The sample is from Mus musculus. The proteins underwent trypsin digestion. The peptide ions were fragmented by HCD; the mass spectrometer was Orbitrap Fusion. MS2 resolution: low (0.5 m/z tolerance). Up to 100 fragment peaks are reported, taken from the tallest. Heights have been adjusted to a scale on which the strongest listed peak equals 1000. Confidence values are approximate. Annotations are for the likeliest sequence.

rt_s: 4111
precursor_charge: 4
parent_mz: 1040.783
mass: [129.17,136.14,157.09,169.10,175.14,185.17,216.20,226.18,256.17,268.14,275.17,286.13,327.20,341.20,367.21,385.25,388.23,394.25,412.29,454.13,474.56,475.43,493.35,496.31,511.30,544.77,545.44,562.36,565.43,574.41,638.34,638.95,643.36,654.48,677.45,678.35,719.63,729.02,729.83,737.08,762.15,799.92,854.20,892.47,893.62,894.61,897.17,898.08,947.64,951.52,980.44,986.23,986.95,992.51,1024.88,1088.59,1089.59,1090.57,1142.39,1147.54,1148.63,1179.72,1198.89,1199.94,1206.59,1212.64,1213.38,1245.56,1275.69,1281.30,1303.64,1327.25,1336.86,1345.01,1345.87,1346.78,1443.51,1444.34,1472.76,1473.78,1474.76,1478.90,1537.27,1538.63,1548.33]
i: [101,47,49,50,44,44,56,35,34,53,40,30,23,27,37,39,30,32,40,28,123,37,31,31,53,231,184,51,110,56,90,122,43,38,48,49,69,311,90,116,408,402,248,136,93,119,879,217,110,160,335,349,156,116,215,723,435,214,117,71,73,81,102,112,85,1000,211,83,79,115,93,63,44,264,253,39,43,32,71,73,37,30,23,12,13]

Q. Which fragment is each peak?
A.
  175.14 y1
  388.23 y3
  562.36 y5
  677.45 y6
  892.47 y8
  496.31 y9(2+)
  1088.59 y10
  544.77 y10(2+)
  1472.76 y14
  737.08 y14(2+)
  1443.51 y26(2+)
  565.43 b5
  947.64 b9
  474.56 b9(2+)
  1147.54 b11
  574.41 b11(2+)
  1275.69 b12
  638.34 b12(2+)
  729.02 b20(3+)
  1142.39 b21(2+)
  762.15 b21(3+)
  1198.89 b22(2+)
  799.92 b22(3+)
  854.20 b23(3+)
  1345.01 b24(2+)
  897.17 b24(3+)
  1024.88 b28(3+)
  157.09 y1-H2O
  256.17 y2-H2O
  129.17 a1
  136.14 imm Y
  893.62 y8 M+1
  1089.59 y10 M+1
  1473.78 y14 M+1

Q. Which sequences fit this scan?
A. RLHSAPGLDLSKPLTAEMEHVLYEPSTVPVSQDSSNVR
ID confidence: 99%